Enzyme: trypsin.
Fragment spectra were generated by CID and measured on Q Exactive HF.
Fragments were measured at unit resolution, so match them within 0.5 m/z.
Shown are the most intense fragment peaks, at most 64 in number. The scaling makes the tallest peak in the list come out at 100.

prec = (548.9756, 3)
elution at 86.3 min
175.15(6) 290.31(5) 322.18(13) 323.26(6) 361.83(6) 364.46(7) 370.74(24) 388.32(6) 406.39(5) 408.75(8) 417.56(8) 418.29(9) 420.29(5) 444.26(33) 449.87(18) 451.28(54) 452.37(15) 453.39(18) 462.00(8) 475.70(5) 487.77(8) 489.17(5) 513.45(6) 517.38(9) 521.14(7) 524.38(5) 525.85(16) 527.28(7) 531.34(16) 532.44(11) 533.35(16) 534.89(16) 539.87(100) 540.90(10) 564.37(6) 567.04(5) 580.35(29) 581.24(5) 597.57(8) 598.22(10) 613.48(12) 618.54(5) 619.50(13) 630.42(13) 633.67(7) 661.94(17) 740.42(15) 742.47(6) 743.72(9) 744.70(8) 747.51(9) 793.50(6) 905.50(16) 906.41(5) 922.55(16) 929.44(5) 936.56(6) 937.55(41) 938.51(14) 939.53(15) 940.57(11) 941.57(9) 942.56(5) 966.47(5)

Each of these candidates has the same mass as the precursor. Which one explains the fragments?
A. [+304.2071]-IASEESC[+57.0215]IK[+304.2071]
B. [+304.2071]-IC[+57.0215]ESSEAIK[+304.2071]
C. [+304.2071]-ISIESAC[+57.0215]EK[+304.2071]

C, i.e. [+304.2071]-ISIESAC[+57.0215]EK[+304.2071]. Matches (b and y ions) = 7 for A, 4 for B and 11 for C.

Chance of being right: 99%
Peaks accounted for: 451.28 -> y1+, 444.26 -> b6-H2O++, 580.35 -> y2+, 370.74 -> y3++, 453.39 -> b6++, 449.87 -> y5++, 533.35 -> b7++, 905.50 -> b6+, 740.42 -> y3+, 452.37 -> y1+ M+1, 598.22 -> b8++, 747.51 -> b4+, 418.29 -> b1+, 408.75 -> b5-H2O++, 906.41 -> b6+ M+1, 524.38 -> b7-H2O++, 581.24 -> y2+ M+1, 618.54 -> b3+, 406.39 -> y4++